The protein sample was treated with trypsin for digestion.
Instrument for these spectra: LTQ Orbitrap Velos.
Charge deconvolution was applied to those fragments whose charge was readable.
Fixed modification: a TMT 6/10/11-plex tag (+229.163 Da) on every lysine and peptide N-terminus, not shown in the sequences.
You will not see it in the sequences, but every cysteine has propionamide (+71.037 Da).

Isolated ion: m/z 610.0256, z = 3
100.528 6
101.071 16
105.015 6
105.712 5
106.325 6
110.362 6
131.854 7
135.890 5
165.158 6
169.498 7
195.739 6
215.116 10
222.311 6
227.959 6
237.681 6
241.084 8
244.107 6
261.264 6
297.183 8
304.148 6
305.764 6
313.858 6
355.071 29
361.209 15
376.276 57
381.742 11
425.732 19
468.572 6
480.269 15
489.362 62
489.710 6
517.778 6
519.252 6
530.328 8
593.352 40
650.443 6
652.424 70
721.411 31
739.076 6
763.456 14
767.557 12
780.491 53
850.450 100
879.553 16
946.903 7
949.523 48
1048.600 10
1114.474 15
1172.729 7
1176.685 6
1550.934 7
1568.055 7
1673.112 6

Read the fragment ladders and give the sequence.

The neutral mass calculated from the precursor m/z 610.0256 and charge 3+ is 1827.055 Da.

From the C-terminus, the y series, with water plus one proton (19.018) as its origin:
y1 376.276: +357.258 = K(+229.16)
y2 489.362: +113.086 = L/I
y3 652.424: +163.062 = Y
y4 780.491: +128.067 = Q
y5 879.553: +99.062 = V
From the last y ion to the whole peptide (MH+): 948.51 = an open gap

b series, N-terminal residue first, counted from a proton (1.007):
b2 480.269: +479.262 = a gap (could be S + Y, after taking off the terminal +229.16, in either order)
b3 593.352: +113.083 = L/I
b4 721.411: +128.059 = Q
b5 850.450: +129.039 = E
b6 949.523: +99.073 = V
b7 1048.600: +99.077 = V

So far the sequence reads [479.262]LQEVVQYLK, with masses in place of the unread parts. L is written for L/I.

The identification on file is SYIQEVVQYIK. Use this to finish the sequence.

479.262 = (tmt)-SY (calculated 479.258)
Whole peptide: calculated 1827.055 Da, measured 1827.055.

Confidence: very high, 99%
Peak labels:
ion	m/z
y1 +K	376.276
y2 +I	489.362
y3 +Y	652.424
y4 +Q	780.491
y5 +V	879.553
b2 +SY	480.269
b3 +I	593.352
b4 +Q	721.411
b5 +E	850.450
b6 +V	949.523
b7 +V	1048.600
y4-NH3	763.456
Q immonium	101.071